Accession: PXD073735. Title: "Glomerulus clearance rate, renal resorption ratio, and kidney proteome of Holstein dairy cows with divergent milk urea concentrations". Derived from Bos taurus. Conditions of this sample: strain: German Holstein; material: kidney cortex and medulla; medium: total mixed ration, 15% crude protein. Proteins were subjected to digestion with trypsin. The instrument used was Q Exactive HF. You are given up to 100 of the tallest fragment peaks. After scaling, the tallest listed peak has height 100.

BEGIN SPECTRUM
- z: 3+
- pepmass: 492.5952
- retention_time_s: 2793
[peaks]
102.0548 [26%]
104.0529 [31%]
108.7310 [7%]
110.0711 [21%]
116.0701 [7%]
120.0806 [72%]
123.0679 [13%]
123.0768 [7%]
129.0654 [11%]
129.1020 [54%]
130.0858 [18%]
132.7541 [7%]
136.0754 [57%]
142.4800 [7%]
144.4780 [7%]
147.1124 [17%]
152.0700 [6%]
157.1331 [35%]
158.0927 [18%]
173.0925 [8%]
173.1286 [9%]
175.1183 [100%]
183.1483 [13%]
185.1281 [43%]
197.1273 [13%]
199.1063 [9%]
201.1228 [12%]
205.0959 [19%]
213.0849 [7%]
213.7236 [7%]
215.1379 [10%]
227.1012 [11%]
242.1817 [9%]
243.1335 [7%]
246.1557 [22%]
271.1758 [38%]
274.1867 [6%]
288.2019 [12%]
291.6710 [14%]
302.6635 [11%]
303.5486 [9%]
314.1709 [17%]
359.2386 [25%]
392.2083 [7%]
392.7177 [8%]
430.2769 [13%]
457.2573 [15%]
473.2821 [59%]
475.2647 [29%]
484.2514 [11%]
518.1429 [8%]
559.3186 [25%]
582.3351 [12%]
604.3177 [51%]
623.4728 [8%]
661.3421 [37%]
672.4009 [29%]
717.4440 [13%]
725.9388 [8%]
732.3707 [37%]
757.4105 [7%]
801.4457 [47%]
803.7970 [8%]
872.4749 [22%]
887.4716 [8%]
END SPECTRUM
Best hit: LKEMIEAGMNIAR
Confidence: 99%
Mods: none; Precursor mass error: +0.1 ppm; Bond coverage: 8 of 12; Protein: Pyruvate kinase (PKLR, A0AAA9SCU3); Protein's organism: Bos taurus; Precursor neutral mass: 1474.764 Da
Peak labels:
102.0548 → imm E
104.0529 → imm M
158.0927 → y1-NH3
175.1183 → y1
242.1817 → b2
246.1557 → y2
302.6635 → y5++
359.2386 → y3
473.2821 → y4
484.2514 → b4-H2O
604.3177 → y5
661.3421 → y6
732.3707 → y7
Probably co-isolated: LAELEAALR, 2+, precursor 493.29. Ions: b2 185.1281, y2 288.2019, b3 314.1709, y4 430.2769, y5 559.3186, y6 672.4009, y7 801.4457, y8 872.4749